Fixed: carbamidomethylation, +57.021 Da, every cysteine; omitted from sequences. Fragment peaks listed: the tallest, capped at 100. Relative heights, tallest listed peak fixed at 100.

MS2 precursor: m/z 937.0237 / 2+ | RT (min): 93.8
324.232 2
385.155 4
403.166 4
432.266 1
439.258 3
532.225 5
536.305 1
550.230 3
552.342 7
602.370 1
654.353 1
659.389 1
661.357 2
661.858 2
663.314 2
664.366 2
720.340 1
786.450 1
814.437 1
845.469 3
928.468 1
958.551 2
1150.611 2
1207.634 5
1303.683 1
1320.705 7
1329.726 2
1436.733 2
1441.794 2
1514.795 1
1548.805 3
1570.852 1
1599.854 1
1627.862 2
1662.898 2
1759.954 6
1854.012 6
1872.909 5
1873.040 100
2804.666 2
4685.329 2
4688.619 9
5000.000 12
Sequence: LPIIDPHEIWGGLWVK (prob. 0.99)
Mods: none; Elemental formula: C92H137N21O21; Monoisotopic mass: 1872.0298 Da; Backbone bonds with an ion: 12 of 15; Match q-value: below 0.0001; Observed mass: 1872.033 Da; Order not fixed by the main ion series: P6-H7, G12-L13, V15-K16
Interpreted peaks:
  324.23 b3
  432.27 y3
  552.34 b5
  602.37 y5
  659.39 y6
  661.36 y11++
  661.86 y11++ 13C
  786.45 b7
  814.44 b14++
  845.47 y7
  958.55 y8
  1207.63 y10-NH3
  1303.68 y11-H2O
  1436.73 y12
  1441.79 b13
  1627.86 b14
  1662.90 y14
  1759.95 y15
  1873.04 prec

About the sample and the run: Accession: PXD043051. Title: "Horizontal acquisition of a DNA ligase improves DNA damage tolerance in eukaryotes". The sample was obtained from Adineta vaga. Sample details: material: whole animal soluble protein extract. For digestion, trypsin was used. Spectrometer: timsTOF Pro.